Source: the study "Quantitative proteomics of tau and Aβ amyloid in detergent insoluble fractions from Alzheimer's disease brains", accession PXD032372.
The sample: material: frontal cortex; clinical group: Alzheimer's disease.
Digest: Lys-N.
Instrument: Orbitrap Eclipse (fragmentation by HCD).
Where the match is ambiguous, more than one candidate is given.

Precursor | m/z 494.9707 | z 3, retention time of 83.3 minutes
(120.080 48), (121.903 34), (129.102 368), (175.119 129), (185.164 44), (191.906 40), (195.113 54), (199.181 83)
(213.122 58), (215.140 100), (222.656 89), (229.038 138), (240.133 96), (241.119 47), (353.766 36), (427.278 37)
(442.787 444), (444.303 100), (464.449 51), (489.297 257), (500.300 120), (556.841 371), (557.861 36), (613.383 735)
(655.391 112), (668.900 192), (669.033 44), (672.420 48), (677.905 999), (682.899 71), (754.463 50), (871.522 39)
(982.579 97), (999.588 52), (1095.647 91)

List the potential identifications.
KEIIDLVLDRIR
Estimated confidence: 0.99

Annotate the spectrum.
175.119,y1
222.656,y3^2
240.133,b2-H2O
241.119,b2-NH3
427.278,y3-NH3
442.787,y7^2
444.303,y3
489.297,parent-NH3^3
500.300,y8^2
556.841,y9^2
613.383,y10^2
655.391,y5-NH3
668.900,y11-H2O^2
672.420,y5
677.905,y11^2
754.463,y6-NH3
999.588,y8
1095.647,y9-NH3

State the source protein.
Tubulin alpha-1A chain (TUBA1A, Q71U36), residues 112 to 123 (other genes whose proteins hold it: 2).

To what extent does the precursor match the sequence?
Error in ppm: -1.8 (calculated m/z 494.9716).